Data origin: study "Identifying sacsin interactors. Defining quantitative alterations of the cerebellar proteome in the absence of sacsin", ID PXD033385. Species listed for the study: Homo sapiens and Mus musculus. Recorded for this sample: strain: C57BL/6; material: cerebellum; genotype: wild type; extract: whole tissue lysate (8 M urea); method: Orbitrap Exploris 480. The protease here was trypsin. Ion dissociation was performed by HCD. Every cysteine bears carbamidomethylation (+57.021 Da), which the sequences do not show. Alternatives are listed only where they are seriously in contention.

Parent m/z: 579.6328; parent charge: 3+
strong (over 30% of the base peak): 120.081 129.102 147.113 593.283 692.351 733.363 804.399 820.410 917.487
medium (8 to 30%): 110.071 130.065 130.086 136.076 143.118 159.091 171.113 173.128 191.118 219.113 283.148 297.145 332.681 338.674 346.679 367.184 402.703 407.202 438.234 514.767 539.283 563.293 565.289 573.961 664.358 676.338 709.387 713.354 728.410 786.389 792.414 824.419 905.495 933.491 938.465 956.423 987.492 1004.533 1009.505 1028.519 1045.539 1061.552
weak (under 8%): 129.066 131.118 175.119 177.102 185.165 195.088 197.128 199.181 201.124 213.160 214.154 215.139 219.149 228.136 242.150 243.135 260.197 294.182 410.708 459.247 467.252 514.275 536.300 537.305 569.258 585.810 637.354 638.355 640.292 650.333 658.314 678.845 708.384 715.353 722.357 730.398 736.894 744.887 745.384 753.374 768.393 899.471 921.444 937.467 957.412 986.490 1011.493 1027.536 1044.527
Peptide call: RYSWVQLAGHTGSFK, 0.99
Modifications: none; Formula: C80H117N23O21; Precursor mass error: -1.6 ppm; Explained intensity: 72%; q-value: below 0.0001; Measured neutral mass: 1735.877 Da; Order not shown by the fragments: R1-S3
Annotated peaks:
ion	m/z
imm(H)	110.071
imm(F)	120.081
AG internal	129.066
y1-H2O	129.102
y1-NH3	130.086
imm(Y)	136.076
y1	147.113
imm(W)	159.091
GH internal	195.088
QL-CO internal	214.154
VQ internal	228.136
QL internal	242.150
y2	294.182
b4²⁺	297.145
y6²⁺	338.674
b5²⁺	346.679
y7²⁺	367.184
y8²⁺	402.703
b3	407.202
b6²⁺	410.708
y4	438.234
y9²⁺	459.247
b7²⁺	467.252
y10-NH3²⁺	514.767
y5	539.283
a4	565.289
precursor-NH3³⁺	573.961
b4	593.283
b11²⁺	650.333
a5	664.358
y6	676.338
b12²⁺	678.845
b5	692.351
b13-H2O²⁺	713.354
y7-H2O	715.353
b13²⁺	722.357
y7	733.363
y8-H2O	786.389
a6	792.414
y8	804.399
b6	820.410
y9-H2O	899.471
a7	905.495
y9	917.487
b7	933.491
b8	1004.533
y10-H2O	1027.536
y10-NH3	1028.519
b9-NH3	1044.527
y10	1045.539
b9	1061.552